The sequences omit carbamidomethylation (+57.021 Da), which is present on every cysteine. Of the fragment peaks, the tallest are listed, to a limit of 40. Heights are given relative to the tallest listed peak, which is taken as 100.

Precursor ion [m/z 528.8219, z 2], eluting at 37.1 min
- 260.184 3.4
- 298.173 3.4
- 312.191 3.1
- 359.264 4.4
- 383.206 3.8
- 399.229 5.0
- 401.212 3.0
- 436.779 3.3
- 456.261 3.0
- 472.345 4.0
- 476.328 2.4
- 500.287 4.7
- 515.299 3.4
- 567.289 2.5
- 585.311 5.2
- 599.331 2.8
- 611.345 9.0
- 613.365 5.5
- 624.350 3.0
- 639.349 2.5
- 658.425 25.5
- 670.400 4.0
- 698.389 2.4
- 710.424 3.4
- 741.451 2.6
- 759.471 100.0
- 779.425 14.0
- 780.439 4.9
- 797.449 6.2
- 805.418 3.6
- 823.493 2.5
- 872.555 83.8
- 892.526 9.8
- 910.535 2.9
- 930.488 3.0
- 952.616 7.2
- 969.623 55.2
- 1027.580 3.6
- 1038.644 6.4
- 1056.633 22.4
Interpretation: SPLTWLVLK
Posterior probability: 0.99
Mods: none
Molecular formula: C52H85N11O12
Intensity explained: 79%
Protein's organism: Periconia digitata
Precursor neutral mass: 1055.629 Da
Order not shown by the fragments: none
Assigned peaks:
m/z 359.26: y(3)+
m/z 472.35: y(4)+
m/z 658.43: y(5)+
m/z 759.47: y(6)+
m/z 872.56: y(7)+
m/z 436.78: y(7)++
m/z 969.62: y(8)+
m/z 298.17: b(3)+
m/z 399.23: b(4)+
m/z 585.31: b(5)+
m/z 698.39: b(6)+
m/z 797.45: b(7)+
m/z 910.54: b(8)+
m/z 741.45: y(6)-H2O+
m/z 567.29: b(5)-H2O+
m/z 892.53: b(8)-H2O+
m/z 1056.63: precursor+
m/z 312.19: internal-PLT
m/z 500.29: internal-TWLV
m/z 710.42: internal-PLTWLV

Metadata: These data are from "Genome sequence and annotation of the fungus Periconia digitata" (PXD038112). The sample was prepared from Periconia digitata. Sample conditions: strain: Y3 (CNCM I-4278); material: mycelium. enzyme=trypsin. The spectra were recorded on timsTOF Pro.